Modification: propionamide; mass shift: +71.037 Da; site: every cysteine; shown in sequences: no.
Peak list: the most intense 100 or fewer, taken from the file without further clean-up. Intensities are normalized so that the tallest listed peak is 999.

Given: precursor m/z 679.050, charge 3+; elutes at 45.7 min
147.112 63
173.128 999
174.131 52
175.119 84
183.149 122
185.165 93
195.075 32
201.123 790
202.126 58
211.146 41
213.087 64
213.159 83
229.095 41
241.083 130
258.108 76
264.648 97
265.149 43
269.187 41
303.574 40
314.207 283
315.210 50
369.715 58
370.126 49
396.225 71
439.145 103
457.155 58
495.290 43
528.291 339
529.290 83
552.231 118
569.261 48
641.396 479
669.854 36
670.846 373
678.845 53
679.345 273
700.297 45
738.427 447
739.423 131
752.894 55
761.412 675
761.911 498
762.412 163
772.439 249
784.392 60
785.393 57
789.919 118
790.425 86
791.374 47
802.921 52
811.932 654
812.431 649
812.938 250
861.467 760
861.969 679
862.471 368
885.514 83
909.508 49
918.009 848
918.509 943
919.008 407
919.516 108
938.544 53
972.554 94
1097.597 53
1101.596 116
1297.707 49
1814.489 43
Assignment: TVIVTPSQRDTVPLPAGGAR, very likely
Molecular formula: C88H151N27O28 | Calculated mass: 2034.1222 Da | Species: Bos taurus | Precursor neutral mass: 2034.128 Da
Annotated peaks: 173.128 (a2+), 174.131 (a2+ M+1), 175.119 (y1+), 183.149 (internal PL-CO), 185.165 (internal VI-CO), 201.123 (b2+), 202.126 (b2+ M+1), 211.146 (internal PL), 213.159 (internal VI), 264.648 (y6++), 265.149 (y6++ M+1), 314.207 (b3+), 315.210 (b3+ M+1), 369.715 (y8++), 528.291 (y6+), 529.290 (y6+ M+1), 738.427 (y8+), 739.423 (y8+ M+1), 752.894 (y15-NH3++), 761.412 (y15++), 761.911 (y15++ M+1), 762.412 (y15++ M+2), 802.921 (y16-H2O++), 811.932 (y16++), 812.431 (y16++ M+1), 812.938 (y16++ M+2), 861.467 (y17++), 861.969 (y17++ M+1), 862.471 (y17++ M+2), 918.009 (y18++), 918.509 (y18++ M+1), 919.008 (y18++ M+2), 919.516 (y18++ M+3), 938.544 (y10+), 1097.597 (b10+), 1297.707 (b12+)
Likely co-fragmented peptide: QEESLMPAQVVK (2+, m/z 679.85): 147.112 (y1+), 258.108 (b2+), 641.396 (y6+), 772.439 (y7+), 972.554 (y9+), 1101.596 (y10+)

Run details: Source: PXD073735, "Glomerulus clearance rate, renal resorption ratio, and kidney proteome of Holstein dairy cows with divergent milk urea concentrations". In terms of species, the sample is from Bos taurus. Experimental condition: strain: German Holstein; material: kidney cortex and medulla; medium: total mixed ration, 15% crude protein. The peptides come from proteins digested with trypsin. Note that the instrument was Q Exactive HF.